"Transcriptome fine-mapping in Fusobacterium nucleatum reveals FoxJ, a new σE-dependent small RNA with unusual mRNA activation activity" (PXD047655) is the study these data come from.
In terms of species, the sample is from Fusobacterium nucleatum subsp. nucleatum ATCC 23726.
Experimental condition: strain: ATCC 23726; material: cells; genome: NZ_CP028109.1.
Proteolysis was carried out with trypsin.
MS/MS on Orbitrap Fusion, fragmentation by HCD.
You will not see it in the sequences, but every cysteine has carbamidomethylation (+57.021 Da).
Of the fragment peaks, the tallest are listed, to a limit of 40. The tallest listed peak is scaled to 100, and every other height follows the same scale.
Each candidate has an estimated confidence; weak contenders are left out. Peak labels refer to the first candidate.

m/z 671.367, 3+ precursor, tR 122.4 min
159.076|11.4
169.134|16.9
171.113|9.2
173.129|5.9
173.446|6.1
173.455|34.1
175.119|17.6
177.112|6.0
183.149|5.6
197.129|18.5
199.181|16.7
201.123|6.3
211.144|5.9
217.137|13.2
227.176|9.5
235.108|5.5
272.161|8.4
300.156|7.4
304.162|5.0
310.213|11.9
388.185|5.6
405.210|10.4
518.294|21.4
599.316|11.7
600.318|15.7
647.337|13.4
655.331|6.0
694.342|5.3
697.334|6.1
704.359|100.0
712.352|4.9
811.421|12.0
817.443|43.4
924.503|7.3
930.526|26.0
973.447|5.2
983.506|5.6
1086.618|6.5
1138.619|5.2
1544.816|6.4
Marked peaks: {"159.076": "b2", "169.134": "PV-28 internal", "171.113": "LG internal", "175.119": "y1", "183.149": "LP-28 internal", "197.129": "PV internal", "199.181": "LL-28 internal", "211.144": "LP internal", "227.176": "LL internal", "272.161": "b3", "300.156": "LGE internal", "304.162": "y2", "310.213": "LPV internal", "388.185": "y3-17", "405.210": "y3", "518.294": "y4", "647.337": "y5", "655.331": "PVLTED internal", "704.359": "y6", "817.443": "y7", "930.526": "y8", "983.506": "b10", "1086.618": "y10", "1544.816": "y14"}
Leading candidate: SALPVLTEDGVLLGEITER
Assignment confidence: firm
Next best: none in contention
Mods: none
Chemical formula: C88H150N22O31
Calculated mass: 2011.0837 Da
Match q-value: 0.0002
Protein match: CBS domain protein (HMPREF0397_1783, D5REZ8)
Species: Fusobacterium nucleatum
Neutral mass: 2011.079 Da